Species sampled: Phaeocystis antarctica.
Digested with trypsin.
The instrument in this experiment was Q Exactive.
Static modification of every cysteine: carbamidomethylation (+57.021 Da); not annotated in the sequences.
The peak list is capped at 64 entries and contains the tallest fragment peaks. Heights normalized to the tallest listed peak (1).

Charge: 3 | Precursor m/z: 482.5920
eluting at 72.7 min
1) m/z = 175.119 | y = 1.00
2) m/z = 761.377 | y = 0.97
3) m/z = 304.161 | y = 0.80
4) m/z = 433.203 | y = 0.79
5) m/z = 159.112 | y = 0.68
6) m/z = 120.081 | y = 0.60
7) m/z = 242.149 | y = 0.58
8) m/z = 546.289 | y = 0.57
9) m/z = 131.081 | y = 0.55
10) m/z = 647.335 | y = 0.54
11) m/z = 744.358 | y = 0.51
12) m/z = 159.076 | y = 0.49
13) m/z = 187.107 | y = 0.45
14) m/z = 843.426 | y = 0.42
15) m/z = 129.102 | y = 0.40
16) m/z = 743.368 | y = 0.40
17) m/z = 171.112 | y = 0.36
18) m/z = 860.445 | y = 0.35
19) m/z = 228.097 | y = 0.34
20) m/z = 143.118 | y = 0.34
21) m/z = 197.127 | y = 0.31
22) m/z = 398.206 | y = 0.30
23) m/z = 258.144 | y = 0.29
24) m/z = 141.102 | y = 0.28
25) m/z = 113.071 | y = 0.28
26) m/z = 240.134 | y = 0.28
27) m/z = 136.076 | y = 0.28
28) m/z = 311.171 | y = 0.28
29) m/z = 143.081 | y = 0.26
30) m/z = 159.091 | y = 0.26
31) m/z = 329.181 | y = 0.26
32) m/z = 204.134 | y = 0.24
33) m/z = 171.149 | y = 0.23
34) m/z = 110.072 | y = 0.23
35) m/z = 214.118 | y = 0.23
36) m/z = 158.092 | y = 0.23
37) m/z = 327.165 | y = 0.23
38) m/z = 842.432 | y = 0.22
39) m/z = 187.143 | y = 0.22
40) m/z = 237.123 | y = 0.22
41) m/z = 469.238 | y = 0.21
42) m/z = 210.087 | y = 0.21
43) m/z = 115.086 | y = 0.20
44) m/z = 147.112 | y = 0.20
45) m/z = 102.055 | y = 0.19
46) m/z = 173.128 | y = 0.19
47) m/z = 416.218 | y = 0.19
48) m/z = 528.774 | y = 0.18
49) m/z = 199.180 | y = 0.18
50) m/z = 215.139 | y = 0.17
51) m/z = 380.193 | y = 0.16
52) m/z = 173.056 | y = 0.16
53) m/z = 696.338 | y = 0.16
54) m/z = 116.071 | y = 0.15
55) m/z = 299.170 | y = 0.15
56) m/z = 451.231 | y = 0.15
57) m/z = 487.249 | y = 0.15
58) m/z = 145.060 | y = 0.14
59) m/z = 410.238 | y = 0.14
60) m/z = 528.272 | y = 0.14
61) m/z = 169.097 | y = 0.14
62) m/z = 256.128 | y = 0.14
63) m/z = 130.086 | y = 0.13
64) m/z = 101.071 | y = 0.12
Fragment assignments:
175.119	y1 +R
304.161	y2 +E
433.203	y3 +E
546.289	y4 +L
647.335	y5 +T
761.377	y6 +N
860.445	y7 +V
159.076	b2 +AS
487.249	b6
158.092	y1-NH3
528.272	y4-H2O
743.368	y6-H2O
842.432	y7-H2O
843.426	y7-NH3
228.097	b3-H2O
327.165	b4-H2O
398.206	b5-H2O
469.238	b6-H2O
131.081	a2
115.086	int(AA-CO)
143.081	int(AA)
143.118	int(VA-CO)
159.112	int(SV-CO)
169.097	int(SV-H2O)
171.112	int(VA)
187.107	int(SV)
187.143	int(TL-CO)
197.127	int(TL-H2O)
214.118	int(VN)
215.139	int(TL)
240.134	int(SVA-H2O)
242.149	int(VAA)
258.144	int(SVA)
311.171	int(NTL-H2O)
329.181	int(NTL)
102.055	immonium E
Best match: ASSVAAVVNTLEER 0.99
Modifications: none; Calculated mass: 1444.7522 Da; Error: +1.4 ppm; Observed mass: 1444.754 Da; Residues the ladder does not order: A1-S2, S3-A6